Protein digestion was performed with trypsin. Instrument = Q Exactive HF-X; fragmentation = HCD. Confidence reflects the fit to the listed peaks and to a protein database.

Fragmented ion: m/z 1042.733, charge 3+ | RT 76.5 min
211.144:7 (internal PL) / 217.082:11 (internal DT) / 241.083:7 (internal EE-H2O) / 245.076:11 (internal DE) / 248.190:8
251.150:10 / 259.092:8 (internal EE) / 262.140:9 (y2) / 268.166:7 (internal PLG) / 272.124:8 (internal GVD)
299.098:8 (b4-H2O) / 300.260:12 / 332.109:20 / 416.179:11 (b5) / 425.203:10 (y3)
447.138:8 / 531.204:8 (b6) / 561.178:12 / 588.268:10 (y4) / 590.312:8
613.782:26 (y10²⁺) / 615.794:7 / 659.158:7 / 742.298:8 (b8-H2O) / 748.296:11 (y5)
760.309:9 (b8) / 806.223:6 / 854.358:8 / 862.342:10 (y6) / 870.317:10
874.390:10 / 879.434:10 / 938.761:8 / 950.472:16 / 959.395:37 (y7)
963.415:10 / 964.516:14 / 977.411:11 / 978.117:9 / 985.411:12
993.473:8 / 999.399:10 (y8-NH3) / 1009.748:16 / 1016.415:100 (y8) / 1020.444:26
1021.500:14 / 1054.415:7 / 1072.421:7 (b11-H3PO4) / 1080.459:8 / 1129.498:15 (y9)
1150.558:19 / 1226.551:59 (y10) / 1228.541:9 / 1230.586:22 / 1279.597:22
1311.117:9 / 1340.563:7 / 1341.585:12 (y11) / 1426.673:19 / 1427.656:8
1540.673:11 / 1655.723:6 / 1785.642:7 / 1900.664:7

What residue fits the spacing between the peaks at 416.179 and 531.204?
Taking the difference yields 115.025, in agreement with aspartate (D), residue mass 115.027.

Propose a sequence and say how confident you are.
GDSGVDTQNS[Phospho]EGNADEEDPLGPNC[Carbamidomethyl]YYDK
How sure: 90%
Runners-up: GDSGVDT[Phospho]QNSEGNADEEDPLGPNC[Carbamidomethyl]YYDK (confidence 5%)

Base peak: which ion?
m/z 1016.415: y8, the last 8 residues (GPNCYYDK), charge 1+.

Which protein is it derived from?
Protein LSM14 homolog A (LSM14A, Q8ND56), residues 338 to 365.

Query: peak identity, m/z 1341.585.
That peak, m/z 1341.585, is y11: the last 11 residues (DPLGPNCYYDK), charge 1+.